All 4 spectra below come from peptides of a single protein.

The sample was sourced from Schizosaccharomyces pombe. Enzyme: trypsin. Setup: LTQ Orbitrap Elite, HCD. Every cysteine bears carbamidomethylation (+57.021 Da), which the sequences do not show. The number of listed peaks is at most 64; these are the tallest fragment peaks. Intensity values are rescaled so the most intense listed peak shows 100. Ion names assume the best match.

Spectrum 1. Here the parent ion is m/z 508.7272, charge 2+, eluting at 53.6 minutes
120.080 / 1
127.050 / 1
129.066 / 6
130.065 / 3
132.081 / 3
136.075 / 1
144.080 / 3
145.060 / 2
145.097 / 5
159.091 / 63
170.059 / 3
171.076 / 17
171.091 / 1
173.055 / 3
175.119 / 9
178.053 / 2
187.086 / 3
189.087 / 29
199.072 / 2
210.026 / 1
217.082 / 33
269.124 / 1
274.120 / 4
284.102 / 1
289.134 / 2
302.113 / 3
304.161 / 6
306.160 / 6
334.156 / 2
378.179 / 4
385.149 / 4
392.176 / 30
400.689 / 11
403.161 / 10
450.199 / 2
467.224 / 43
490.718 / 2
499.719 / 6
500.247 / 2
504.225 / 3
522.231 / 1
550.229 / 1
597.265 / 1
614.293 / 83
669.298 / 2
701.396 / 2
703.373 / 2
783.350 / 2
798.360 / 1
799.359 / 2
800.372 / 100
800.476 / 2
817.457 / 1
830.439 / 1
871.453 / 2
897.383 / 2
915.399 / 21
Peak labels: 175.119: y1, 304.161: y2, 467.224: y3, 614.293: y4, 800.372: y5, 400.689: y5(2+), 915.399: y6, 217.082: b2, 403.161: b3, 550.229: b4, 450.199: y3-NH3, 597.265: y4-NH3, 783.350: y5-NH3, 392.176: y5-NH3(2+), 897.383: y6-H2O, 199.072: b2-H2O, 385.149: b3-H2O, 189.087: a2, 522.231: a4, 499.719: precursor-H2O(2+), 274.120: int DW-CO, 302.113: int DW, 306.160: int WF-CO, 334.156: int WF, 120.080: Imm-F, 136.075: Imm-Y, 159.091: Imm-W
Suggested sequence: TDWFYER
Conf.: near certain

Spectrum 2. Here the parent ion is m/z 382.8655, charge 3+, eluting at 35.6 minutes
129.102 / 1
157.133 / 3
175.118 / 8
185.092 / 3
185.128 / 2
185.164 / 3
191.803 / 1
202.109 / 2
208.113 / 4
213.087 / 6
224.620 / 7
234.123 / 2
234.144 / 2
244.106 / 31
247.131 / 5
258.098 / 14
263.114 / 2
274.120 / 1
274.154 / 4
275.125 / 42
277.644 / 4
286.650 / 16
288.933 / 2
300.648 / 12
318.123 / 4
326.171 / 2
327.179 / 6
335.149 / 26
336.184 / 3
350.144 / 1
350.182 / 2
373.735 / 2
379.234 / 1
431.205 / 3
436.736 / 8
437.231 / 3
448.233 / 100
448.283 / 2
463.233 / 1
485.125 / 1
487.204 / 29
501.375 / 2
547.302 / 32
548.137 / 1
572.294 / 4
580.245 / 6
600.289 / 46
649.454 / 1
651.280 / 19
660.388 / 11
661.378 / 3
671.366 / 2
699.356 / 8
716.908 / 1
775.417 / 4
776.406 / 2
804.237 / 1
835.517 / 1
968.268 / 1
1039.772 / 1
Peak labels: 175.118: y1, 335.149: y2, 448.233: y3, 224.620: y3(2+), 547.302: y4, 274.154: y4(2+), 660.388: y5, 775.417: y6, 436.736: y7(2+), 275.125: b2, 487.204: b4, 244.106: b4(2+), 600.289: b5, 300.648: b5(2+), 699.356: b6, 350.182: b6(2+), 318.123: y2-NH3, 431.205: y3-NH3, 247.131: a2, 572.294: a5, 671.366: a6, 185.092: int PD-CO, 213.087: int PD, 274.120: int LC, 326.171: int PDL, 350.144: int HPD, 463.233: int HPDL
Suggested sequence: HHPDLVLCR
Conf.: near certain

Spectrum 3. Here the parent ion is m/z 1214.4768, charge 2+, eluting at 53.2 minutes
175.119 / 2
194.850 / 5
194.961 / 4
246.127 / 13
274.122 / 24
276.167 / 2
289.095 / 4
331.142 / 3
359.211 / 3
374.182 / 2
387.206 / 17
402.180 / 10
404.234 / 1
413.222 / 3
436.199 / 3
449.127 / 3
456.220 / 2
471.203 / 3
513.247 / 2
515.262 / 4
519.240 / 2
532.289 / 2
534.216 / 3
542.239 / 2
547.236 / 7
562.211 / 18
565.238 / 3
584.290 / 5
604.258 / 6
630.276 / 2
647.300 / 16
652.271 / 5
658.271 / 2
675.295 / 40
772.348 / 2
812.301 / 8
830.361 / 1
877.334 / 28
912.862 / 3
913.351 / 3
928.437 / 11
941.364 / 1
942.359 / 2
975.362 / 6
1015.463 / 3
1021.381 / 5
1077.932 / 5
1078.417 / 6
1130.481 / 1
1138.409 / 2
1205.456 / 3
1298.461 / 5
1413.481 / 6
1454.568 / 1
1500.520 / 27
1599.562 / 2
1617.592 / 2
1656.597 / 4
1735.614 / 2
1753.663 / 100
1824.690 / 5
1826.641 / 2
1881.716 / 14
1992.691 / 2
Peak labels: 175.119: y1, 276.167: y2, 436.199: y3, 565.238: y4, 652.271: y5, 812.301: y6, 975.362: y7, 1298.461: y9, 1413.481: y10, 1500.520: y11, 1656.597: y13, 1753.663: y14, 877.334: y14(2+), 1824.690: y15, 1881.716: y16, 941.364: y16(2+), 1021.381: y17(2+), 274.122: b2, 387.206: b3, 547.236: b4, 604.258: b5, 675.295: b6, 772.348: b7, 928.437: b9, 1015.463: b10, 246.127: a2, 359.211: a3, 519.240: a4, 647.300: a6, 289.095: int CGA, 331.142: int ICG, 402.180: int ICGA
Suggested sequence: CIICGAPGVSDCYYCSECTR
Conf.: near certain

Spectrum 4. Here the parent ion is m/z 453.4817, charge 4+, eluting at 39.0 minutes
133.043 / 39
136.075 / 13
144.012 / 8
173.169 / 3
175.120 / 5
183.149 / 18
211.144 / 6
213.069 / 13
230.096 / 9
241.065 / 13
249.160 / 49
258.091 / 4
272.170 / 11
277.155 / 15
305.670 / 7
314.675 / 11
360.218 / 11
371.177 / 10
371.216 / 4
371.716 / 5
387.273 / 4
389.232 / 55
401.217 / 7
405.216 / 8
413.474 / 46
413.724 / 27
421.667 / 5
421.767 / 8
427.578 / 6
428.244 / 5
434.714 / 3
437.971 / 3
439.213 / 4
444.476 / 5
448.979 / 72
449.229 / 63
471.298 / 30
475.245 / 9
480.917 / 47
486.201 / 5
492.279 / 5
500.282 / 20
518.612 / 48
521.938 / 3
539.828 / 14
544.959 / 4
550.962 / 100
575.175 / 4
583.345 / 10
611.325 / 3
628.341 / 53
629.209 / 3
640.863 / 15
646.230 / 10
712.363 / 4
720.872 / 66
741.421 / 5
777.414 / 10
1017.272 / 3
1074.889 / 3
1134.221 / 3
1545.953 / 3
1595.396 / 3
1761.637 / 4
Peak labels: 175.120: y1, 387.273: y3, 421.767: y7(2+), 471.298: y8(2+), 539.828: y9(2+), 360.218: y9(3+), 583.345: y10(2+), 389.232: y10(3+), 640.863: y11(2+), 427.578: y11(3+), 720.872: y12(2+), 480.917: y12(3+), 777.414: y13(2+), 518.612: y13(3+), 550.962: y14(3+), 413.474: y14(4+), 258.091: b2, 371.177: b3, 646.230: b5, 712.363: y12-NH3(2+), 133.043: a1, 230.096: a2, 448.979: precursor-H2O(4+), 449.229: precursor-NH3(4+), 183.149: int PI-CO, 211.144: int PI, 486.201: int PICD, 413.724: y14(4+)+i
Suggested sequence: CPICDSHVRPTTLVR
Conf.: near certain

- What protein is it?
  Pre-mRNA-splicing factor ini1 (ini1, Q9UTB8).

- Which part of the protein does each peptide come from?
  HHPDLVLCR (4-12), CPICDSHVRPTTLVR (30-44), CIICGAPGVSDCYYCSECTR (58-77), TDWFYER (96-102).

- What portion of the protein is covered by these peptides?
  51 of 117 residues covered (44%).